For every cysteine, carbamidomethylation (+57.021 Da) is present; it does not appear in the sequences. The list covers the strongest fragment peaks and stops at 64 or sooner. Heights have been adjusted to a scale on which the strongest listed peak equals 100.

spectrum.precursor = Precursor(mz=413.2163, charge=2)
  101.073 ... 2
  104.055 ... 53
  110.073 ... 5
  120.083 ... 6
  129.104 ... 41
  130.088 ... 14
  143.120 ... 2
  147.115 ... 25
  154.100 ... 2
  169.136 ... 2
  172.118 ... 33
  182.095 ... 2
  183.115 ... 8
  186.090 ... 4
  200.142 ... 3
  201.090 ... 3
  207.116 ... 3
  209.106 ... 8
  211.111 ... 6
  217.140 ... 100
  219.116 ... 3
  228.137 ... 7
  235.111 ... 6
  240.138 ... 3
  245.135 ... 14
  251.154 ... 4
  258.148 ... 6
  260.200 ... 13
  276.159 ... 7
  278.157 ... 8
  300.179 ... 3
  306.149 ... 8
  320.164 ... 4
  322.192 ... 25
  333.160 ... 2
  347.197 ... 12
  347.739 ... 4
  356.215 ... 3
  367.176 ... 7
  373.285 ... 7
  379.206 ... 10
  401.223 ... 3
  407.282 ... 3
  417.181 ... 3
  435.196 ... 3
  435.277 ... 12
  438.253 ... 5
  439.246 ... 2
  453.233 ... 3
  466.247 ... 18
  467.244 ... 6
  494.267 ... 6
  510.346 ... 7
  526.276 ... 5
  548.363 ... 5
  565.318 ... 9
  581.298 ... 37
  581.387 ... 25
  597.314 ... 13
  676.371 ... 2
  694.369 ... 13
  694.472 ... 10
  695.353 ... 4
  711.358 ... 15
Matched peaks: 147.115: y1; 276.159: y2; 347.197: y3; 494.267: y4; 581.298: y5; 245.135: b2; 129.104: y1-H2O; 130.088: y1-NH3; 258.148: y2-H2O; 676.371: y6-H2O; 217.140: a2; 201.090: internal-AE; 207.116: internal-SF-CO; 219.116: internal-FA; 235.111: internal-SF; 306.149: internal-SFA; 435.196: internal-SFAE; 104.055: imm. M; 120.083: imm. F
Potential peptides: {"MLSFAEK": "firm"}
Elemental formula: C37H60N8O11S; Precursor error: +9.5 ppm; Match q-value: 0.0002; Order not shown by the fragments: M1-L2
Looks chimeric with: MLAHLLK, charge 2, m/z 413.26; its peaks: 260.200: y2; 373.285: y3; 453.233: b4; 510.346: y4; 581.387: y5; 694.472: y6

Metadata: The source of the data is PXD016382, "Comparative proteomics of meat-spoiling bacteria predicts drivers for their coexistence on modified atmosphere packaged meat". Recorded for this sample: material: bacterial cells; medium: meat simulation medium; time: exponential growth phase. Cleaved with trypsin. The peptide ions were fragmented by HCD; the mass spectrometer was Q Exactive HF-X.